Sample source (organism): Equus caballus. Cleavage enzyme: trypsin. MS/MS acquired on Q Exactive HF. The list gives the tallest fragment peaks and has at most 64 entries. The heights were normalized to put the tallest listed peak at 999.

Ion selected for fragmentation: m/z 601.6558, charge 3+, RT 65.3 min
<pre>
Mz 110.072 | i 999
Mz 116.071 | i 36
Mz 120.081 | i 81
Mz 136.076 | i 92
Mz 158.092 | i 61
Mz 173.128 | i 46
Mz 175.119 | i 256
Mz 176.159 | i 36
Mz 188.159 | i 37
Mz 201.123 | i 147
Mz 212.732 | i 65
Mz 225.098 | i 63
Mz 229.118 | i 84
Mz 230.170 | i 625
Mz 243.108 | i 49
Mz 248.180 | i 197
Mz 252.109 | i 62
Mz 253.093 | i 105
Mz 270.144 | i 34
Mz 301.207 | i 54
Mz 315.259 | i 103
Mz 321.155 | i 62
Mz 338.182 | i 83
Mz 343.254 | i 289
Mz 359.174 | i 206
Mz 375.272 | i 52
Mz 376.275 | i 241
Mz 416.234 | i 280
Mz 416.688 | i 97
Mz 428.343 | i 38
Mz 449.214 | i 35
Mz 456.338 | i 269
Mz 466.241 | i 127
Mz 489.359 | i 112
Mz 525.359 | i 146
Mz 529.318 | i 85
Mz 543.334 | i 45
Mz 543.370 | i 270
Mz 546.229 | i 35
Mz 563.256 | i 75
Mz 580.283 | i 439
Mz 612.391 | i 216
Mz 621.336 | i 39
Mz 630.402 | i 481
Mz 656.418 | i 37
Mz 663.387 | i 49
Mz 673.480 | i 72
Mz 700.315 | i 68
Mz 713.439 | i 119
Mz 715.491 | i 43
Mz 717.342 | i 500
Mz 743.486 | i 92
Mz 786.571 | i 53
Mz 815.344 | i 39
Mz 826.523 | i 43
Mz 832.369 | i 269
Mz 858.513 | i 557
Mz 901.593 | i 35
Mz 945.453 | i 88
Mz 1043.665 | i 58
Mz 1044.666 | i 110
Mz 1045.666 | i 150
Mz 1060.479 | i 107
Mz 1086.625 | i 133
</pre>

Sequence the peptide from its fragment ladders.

Precursor: m/z 601.6558; charge: 3+; neutral mass: 1801.946 Da.

y series, reading in from the C-terminus, initial value water plus a proton (19.018):
y1 175.119: +156.101 = R
y2 338.182: +163.063 = Y
y3 466.241: +128.059 = Q
y4 580.283: +114.042 = N
y5 717.342: +137.059 = H
y6 832.369: +115.027 = D
y7 945.453: +113.084 = L/I
y8 1060.479: +115.026 = D
From: last y ion; to: whole peptide (MH+); difference: 742.47 = a gap, not read here

b ions in order from the N-terminus, measured from a proton (1.007):
b1 343.254: +342.247 = L/I with the terminal +229.16
b2 456.338: +113.084 = L/I
b3 543.370: +87.032 = S
b4 630.402: +87.032 = S
b5 743.486: +113.084 = L/I
b6 858.513: +115.027 = D
b8 1086.625: +228.112 = perhaps D + L/I, or E + V, or M + P (order unknown)

The match is [TMT6plex]-LLSSLDIDHNQYR (calculated mass 1801.953 Da). Telling L from I takes more than these masses.

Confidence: 99%
What each peak is: 175.119 y1; 338.182 y2; 466.241 y3; 580.283 y4; 717.342 y5; 359.174 y5++; 832.369 y6; 416.688 y6++; 945.453 y7; 1060.479 y8; 343.254 b1; 456.338 b2; 543.370 b3; 630.402 b4; 743.486 b5; 858.513 b6; 1086.625 b8; 158.092 y1-NH3; 321.155 y2-NH3; 449.214 y3-NH3; 563.256 y4-NH3; 700.315 y5-NH3; 815.344 y6-NH3; 525.359 b3-H2O; 612.391 b4-H2O; 315.259 a1; 428.343 a2; 715.491 a5; 173.128 internal LS-CO; 201.123 internal LS; 225.098 internal DH-CO; 229.118 internal LD; 243.108 internal NQ; 252.109 internal HN; 253.093 internal DH; 110.072 Imm-H; 136.076 Imm-Y; 230.170 whole tag